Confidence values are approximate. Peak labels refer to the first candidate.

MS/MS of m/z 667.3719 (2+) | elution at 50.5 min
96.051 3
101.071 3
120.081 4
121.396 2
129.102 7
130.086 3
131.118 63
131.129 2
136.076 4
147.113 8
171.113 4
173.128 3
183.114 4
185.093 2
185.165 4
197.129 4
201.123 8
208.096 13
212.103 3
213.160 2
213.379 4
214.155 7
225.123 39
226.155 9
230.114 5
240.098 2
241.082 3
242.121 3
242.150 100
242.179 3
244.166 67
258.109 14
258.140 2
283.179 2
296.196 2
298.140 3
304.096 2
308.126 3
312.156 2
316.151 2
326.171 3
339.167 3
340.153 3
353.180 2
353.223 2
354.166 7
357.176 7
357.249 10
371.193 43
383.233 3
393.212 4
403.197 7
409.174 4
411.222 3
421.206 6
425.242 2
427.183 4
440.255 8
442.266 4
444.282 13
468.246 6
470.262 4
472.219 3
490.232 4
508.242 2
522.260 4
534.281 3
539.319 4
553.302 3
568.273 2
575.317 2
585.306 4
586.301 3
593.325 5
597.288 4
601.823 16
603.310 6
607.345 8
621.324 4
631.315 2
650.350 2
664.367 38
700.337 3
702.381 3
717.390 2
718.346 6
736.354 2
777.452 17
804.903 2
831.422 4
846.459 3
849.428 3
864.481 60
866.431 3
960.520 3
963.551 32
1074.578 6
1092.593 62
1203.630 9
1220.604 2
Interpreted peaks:
147.113 y1 +K
244.166 y2 +P
357.249 y3 +L
444.282 y4 +S
607.345 y5 +Y
664.367 y6 +G
777.452 y7 +L
864.481 y8 +S
963.551 y9 +V
1092.593 y10 +E
242.150 b2 +LQ
371.193 b3 +E
470.262 b4 +V
129.102 y1-H2O
130.086 y1-NH3
226.155 y2-H2O
1074.578 y10-H2O
1203.630 y11-NH3
601.823 y11-H2O²⁺
225.123 b2-NH3
353.180 b3-H2O
354.166 b3-NH3
214.155 a2
442.266 a4
171.113 LG internal
173.128 SL-CO internal
183.114 SL-H2O internal
201.123 SL internal
230.114 QE-CO internal
240.098 QE-H2O internal
258.109 QE internal
298.140 EVS-H2O internal
308.126 GYS internal
316.151 EVS internal
339.167 QEV-H2O internal
357.176 QEV internal
421.206 SLGY internal
101.071 immonium Q
136.076 immonium Y
Proposed peptide: LQEVSLGYSLPK (firm)
Modified residues: none
Formula: C61H100N14O19
Precursor error: +0.2 ppm
Explained intensity: 71%
Bond coverage: 10 of 11

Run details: The sample was taken from Maribacter sp. MAR_2009_72. Recorded for this sample: strain: MAR_2009_72 (DSM 29384); material: cells; medium: HaHa_100V with 0.3 g/L casamino acids; treatment: galactose; dose: 2 g/L; time: harvest at OD600 0.25. The protein sample was treated with trypsin for digestion. These are HCD spectra acquired on Q Exactive HF.